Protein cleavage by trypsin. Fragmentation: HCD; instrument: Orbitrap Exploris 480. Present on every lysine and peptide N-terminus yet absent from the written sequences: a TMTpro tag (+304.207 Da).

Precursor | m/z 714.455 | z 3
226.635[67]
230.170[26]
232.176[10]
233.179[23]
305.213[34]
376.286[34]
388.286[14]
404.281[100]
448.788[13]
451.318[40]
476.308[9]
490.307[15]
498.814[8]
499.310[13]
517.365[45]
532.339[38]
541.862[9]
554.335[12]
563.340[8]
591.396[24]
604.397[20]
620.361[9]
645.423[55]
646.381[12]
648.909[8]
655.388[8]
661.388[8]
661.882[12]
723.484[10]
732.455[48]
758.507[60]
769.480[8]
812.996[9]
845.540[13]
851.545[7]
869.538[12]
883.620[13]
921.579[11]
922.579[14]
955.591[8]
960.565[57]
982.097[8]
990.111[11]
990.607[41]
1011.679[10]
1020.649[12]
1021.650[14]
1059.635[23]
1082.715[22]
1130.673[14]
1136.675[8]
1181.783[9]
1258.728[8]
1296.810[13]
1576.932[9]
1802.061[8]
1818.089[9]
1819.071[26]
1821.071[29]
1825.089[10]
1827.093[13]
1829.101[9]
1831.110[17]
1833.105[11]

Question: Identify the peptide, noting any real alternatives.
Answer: VLSQIDVAQKK
Conf.: 0.99
Next best: none

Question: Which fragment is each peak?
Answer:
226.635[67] n/a
230.170[26] n/a
232.176[10] n/a
233.179[23] n/a
305.213[34] intact tag
376.286[34] a(1)
388.286[14] n/a
404.281[100] b(1)
448.788[13] n/a
451.318[40] y(1)
476.308[9] n/a
490.307[15] n/a
498.814[8] n/a
499.310[13] n/a
517.365[45] b(2)
532.339[38] n/a
541.862[9] y(4)^2
554.335[12] n/a
563.340[8] n/a
591.396[24] y(5)^2
604.397[20] b(3)
620.361[9] n/a
645.423[55] n/a
646.381[12] n/a
648.909[8] y(6)^2
655.388[8] n/a
661.388[8] n/a
661.882[12] n/a
723.484[10] n/a
732.455[48] b(4)
758.507[60] n/a
769.480[8] y(8)^2
812.996[9] y(9)^2
845.540[13] b(5)
851.545[7] n/a
869.538[12] y(10)^2
883.620[13] y(2)
921.579[11] n/a
922.579[14] n/a
955.591[8] n/a
960.565[57] b(6)
982.097[8] n/a
990.111[11] n/a
990.607[41] n/a
1011.679[10] y(3)
1020.649[12] n/a
1021.650[14] n/a
1059.635[23] b(7)
1082.715[22] y(4)
1130.673[14] b(8)
1136.675[8] n/a
1181.783[9] y(5)
1258.728[8] b(9)
1296.810[13] y(6)
1576.932[9] n/a
1802.061[8] n/a
1818.089[9] n/a
1819.071[26] n/a
1821.071[29] n/a
1825.089[10] n/a
1827.093[13] n/a
1829.101[9] n/a
1831.110[17] n/a
1833.105[11] n/a

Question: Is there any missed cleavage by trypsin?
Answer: 1 found, after K10.